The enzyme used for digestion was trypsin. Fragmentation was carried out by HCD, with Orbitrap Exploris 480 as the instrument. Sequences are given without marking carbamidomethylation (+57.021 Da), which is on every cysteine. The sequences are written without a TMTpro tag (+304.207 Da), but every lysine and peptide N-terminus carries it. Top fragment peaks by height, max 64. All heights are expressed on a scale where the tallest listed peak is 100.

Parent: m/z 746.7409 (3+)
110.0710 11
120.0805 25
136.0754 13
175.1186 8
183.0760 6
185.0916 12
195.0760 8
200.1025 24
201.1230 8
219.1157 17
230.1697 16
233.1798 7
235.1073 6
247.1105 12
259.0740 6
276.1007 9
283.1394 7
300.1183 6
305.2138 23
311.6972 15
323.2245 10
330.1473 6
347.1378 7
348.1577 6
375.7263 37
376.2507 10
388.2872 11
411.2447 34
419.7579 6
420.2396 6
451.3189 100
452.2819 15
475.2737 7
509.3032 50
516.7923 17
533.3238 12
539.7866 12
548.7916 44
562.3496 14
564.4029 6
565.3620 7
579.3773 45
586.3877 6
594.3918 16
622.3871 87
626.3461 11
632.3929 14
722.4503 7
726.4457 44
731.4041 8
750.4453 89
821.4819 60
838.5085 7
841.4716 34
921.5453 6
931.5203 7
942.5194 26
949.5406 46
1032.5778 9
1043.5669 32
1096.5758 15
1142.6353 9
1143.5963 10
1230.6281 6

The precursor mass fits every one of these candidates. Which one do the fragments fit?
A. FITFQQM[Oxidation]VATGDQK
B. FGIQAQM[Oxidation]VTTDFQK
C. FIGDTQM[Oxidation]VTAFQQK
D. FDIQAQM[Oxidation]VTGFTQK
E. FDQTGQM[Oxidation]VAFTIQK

Best fit: B
The number of matched b and y ions is 4 for A, 14 for B, 5 for C, 3 for D and 3 for E.

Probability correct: 0.99
Fragment matches:
120.0805,imm F
200.1025,int(QA)
201.1230,int(VT)
219.1157,int(M[Oxidation]V-28)
247.1105,int(M[Oxidation]V)
276.1007,int(QM[Oxidation])
305.2138,intact tag
330.1473,int(M[Oxidation]VT-18)
347.1378,int(AQM[Oxidation])
348.1577,int(M[Oxidation]VT)
451.3189,y1
452.2819,b1
509.3032,b2
562.3496,y2-17
579.3773,y2
594.3918,a3
622.3871,b3
722.4503,a4
726.4457,y3
750.4453,b4
821.4819,b5
841.4716,y4
921.5453,a6
942.5194,y5
949.5406,b6
1032.5778,b7-64
1043.5669,y6
1096.5758,b7
1142.6353,y7